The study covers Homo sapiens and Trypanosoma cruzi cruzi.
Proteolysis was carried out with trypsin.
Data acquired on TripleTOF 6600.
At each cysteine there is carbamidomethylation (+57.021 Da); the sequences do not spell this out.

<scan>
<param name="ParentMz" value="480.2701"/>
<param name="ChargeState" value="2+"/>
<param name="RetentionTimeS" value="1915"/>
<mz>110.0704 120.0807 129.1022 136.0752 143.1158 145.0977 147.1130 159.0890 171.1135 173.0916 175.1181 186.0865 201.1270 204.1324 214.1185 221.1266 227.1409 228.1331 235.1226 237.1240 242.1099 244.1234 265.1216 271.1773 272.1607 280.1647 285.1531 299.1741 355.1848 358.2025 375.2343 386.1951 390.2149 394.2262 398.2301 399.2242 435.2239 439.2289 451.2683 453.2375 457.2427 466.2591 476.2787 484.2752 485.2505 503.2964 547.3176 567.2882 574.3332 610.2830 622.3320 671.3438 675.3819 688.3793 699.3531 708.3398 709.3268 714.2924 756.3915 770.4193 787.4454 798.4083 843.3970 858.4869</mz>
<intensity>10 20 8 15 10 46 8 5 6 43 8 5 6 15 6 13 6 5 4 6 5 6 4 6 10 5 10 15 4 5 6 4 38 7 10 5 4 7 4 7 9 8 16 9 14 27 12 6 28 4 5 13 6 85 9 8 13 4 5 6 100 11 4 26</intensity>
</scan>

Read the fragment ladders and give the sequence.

Precursor at m/z 480.2701 and 2+, hence neutral mass 958.526 Da.

y ladder, read from the C-terminal end, beginning with water plus a proton (19.018):
y1 147.1130: +128.0952 = K
y2 204.1324: +57.0194 = G
y3 390.2149: +186.0825 = W
y4 503.2964: +113.0815 = L/I
y5 574.3332: +71.0368 = A
y6 688.3793: +114.0461 = N
y7 787.4454: +99.0661 = V
y8 858.4869: +71.0415 = A
From the last y ion to the intact peptide (MH+): 101.05 = T

The b-ion series, read from the N-terminus, with a start of 1.007 (one proton):
b2 173.0916: +172.0843 = a gap (could be A + T, in either order)
b3 272.1607: +99.0691 = V
b5 457.2427: +185.0820 = a gap (could be A + N, or G + Q, in either order)
b7 756.3915: +299.1488 = a gap (could be L/I + W, in either order)
From the last b ion to the whole peptide (MH+ - H2O): 185.13 = a gap (could be G + K, in either order)

The matched sequence, TAVNALWGK, has a theoretical mass of 958.524 Da. The mass differences alone cannot distinguish L from I.

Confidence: very strong, 99%
Interpreted peaks: 147.1130: y1 | 204.1324: y2 | 390.2149: y3 | 503.2964: y4 | 574.3332: y5 | 688.3793: y6 | 787.4454: y7 | 394.2262: y7++ | 858.4869: y8 | 173.0916: b2 | 272.1607: b3 | 457.2427: b5 | 756.3915: b7 | 129.1022: y1-H2O | 671.3438: y6-NH3 | 770.4193: y7-NH3 | 439.2289: b5-H2O | 145.0977: a2 | 171.1135: internal AV | 186.0865: internal NA | 214.1185: internal VN | 285.1531: internal AVN | 485.2505: internal NALW | 159.0890: immonium W